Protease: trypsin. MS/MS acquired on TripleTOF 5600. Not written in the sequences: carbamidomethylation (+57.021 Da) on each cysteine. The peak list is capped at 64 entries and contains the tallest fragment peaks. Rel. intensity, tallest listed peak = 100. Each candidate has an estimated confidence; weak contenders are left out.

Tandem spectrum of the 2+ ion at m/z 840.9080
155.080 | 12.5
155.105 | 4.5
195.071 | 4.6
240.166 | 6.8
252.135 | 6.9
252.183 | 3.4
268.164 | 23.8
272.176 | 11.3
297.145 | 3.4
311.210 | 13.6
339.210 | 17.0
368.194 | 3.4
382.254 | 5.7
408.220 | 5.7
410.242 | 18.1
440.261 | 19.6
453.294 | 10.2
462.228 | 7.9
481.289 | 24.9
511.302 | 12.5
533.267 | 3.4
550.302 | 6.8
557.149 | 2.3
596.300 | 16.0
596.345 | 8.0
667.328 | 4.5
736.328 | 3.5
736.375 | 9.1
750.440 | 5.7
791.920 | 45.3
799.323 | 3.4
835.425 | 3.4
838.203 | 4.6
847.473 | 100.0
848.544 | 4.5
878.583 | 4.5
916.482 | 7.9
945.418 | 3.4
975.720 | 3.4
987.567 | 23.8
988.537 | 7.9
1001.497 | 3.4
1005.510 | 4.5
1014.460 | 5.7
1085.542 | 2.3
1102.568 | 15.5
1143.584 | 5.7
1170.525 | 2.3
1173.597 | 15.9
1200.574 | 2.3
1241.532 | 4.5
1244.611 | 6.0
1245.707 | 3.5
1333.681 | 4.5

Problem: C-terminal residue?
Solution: Arginine, R.

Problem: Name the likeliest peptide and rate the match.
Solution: PGLAAADAS(+79.97)PPAAAPAPR (confidence 99%)

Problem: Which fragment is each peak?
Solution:
- 155.080: b2
- 240.166: a3
- 268.164: b3
- 272.176: y2
- 408.220: int(PPAAA)
- 410.242: b5
- 440.261: y4
- 511.302: y5
- 596.300: b7
- 667.328: b8
- 736.375: b9-H3PO4
- 750.440: y8
- 791.920: precursor-H3PO4++
- 847.473: y9
- 916.482: y10-H3PO4
- 1001.497: b12-H3PO4
- 1014.460: y10
- 1102.568: y12-H3PO4
- 1143.584: b14-H3PO4
- 1170.525: b13
- 1173.597: y13-H3PO4
- 1241.532: b14

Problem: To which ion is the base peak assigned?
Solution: m/z 847.473 is assigned as y9, that is, the last 9 residues (PPAAAPAPR), charge 1+.

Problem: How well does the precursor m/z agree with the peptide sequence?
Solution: Theoretical m/z = 840.9089, thus error = -1.1 ppm.